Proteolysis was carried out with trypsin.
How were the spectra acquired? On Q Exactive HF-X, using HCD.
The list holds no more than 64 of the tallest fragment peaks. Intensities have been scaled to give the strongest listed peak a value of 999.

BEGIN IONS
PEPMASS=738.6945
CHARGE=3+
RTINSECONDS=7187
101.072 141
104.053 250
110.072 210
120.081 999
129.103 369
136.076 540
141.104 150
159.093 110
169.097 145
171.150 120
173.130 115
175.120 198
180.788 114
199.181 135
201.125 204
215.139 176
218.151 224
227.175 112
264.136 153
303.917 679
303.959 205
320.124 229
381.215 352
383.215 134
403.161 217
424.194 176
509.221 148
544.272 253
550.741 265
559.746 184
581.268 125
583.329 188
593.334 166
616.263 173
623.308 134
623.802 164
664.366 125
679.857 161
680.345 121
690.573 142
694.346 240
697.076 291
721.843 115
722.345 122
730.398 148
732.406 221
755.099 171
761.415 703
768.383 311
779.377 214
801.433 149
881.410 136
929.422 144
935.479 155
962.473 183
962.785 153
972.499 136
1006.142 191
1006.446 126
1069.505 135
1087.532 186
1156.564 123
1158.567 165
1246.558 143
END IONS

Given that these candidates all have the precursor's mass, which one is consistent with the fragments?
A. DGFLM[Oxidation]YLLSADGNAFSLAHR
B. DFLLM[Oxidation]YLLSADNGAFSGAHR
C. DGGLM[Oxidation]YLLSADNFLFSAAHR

Option A: DGFLM[Oxidation]YLLSADGNAFSLAHR. In terms of matched b and y ions, the counts are 12 for A, 3 for B and 3 for C.

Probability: 99%
Peaks accounted for: 104.053 imm M | 110.072 imm H | 120.081 imm F | 136.076 imm Y | 175.120 y1 | 320.124 b3 | 383.215 y3 | 544.272 y10++ | 583.329 y5 | 623.308 y12++ | 679.857 y13++ | 730.398 y6 | 801.433 y7 | 972.499 y9 | 1069.505 y10-H2O | 1087.532 y10 | 1158.567 y11